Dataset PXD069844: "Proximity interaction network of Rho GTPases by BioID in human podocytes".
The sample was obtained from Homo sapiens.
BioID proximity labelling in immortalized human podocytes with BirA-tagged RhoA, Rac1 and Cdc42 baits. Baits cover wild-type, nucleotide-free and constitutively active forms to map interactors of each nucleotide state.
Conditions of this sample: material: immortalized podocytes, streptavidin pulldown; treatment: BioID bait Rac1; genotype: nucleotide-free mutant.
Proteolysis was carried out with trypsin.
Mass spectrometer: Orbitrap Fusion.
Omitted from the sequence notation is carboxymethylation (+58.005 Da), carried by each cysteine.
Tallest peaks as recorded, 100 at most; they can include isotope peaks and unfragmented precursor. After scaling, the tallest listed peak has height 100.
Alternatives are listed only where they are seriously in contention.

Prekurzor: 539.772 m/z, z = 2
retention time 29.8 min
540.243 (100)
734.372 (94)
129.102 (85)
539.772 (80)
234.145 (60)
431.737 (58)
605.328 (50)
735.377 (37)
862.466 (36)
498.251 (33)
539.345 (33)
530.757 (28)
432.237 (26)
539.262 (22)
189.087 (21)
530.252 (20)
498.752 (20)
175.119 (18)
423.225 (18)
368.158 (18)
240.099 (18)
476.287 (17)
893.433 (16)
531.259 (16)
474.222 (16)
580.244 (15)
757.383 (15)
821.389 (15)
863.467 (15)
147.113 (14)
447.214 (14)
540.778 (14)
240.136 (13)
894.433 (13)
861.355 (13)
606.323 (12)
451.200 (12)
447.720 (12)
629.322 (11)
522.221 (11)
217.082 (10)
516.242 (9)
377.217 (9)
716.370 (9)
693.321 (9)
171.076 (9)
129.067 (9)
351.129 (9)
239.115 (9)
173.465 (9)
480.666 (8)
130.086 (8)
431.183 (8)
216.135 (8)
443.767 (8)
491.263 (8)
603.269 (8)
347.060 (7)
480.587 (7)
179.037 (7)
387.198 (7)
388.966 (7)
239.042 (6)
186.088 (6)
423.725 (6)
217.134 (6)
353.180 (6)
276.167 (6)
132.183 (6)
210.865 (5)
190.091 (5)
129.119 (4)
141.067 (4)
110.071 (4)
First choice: SEKEEVTTR
Confidence: 99%
Formula: C43H75N13O19; Calculated mass: 1077.5302 Da; Explained intensity: 39%; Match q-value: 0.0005; Protein match: Lamin-B2 (LMNB2, Q03252); Protein positions: 79-87; Cleavage: one end was not made by the enzyme; Order taken from the database: S1-E2
Fragment ions:
y1 175.119
y2 276.167
y3 377.217
y4 476.287
y5 605.328
y6 734.372
y7 862.466
y7(2+) 431.737
b2 217.082
b4 474.222
b5 603.269
y6-18 716.370
y7-17(2+) 423.225
a2 189.087
prec(2+) 539.772
a2 isotope 190.091
y7-17(2+) isotope 423.725
y7(2+) isotope 432.237
y6 isotope 735.377
y7 isotope 863.467